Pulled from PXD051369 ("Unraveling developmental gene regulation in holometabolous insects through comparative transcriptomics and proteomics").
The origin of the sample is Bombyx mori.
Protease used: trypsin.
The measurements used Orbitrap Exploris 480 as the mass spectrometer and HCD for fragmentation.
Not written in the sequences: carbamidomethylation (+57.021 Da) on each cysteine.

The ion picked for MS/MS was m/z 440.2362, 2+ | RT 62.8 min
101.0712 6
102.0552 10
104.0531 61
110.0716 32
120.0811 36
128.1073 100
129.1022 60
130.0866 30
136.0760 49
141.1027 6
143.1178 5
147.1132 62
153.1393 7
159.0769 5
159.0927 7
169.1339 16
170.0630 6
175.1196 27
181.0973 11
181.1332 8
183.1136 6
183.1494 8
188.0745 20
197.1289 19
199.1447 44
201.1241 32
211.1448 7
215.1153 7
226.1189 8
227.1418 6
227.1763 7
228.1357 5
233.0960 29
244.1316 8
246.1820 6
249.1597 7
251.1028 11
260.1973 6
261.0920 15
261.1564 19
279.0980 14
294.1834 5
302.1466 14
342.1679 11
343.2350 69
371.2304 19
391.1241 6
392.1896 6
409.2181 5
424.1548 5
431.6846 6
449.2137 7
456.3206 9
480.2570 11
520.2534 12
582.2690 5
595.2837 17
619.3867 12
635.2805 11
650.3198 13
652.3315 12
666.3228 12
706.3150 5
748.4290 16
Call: MEYLPVK 0.99
Modifications: none
Share of listed intensity explained: 39%
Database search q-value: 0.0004
Protein: SURF1-like protein (693110, Q2F5K9)
Location: 106-112
Organism: Bombyx mori
Precursor neutral mass: 878.458 Da
Residues the ladder does not order: none
Explained peaks: y1 = 147.1132 | y2 = 246.1820 | y3 = 343.2350 | y4 = 456.3206 | y5 = 619.3867 | y6 = 748.4290 | b2 = 261.0920 | b3 = 424.1548 | y1-H2O = 129.1022 | y1-NH3 = 130.0866 | a2 = 233.0960 | imm(E) = 102.0552 | imm(M) = 104.0531 | imm(Y) = 136.0760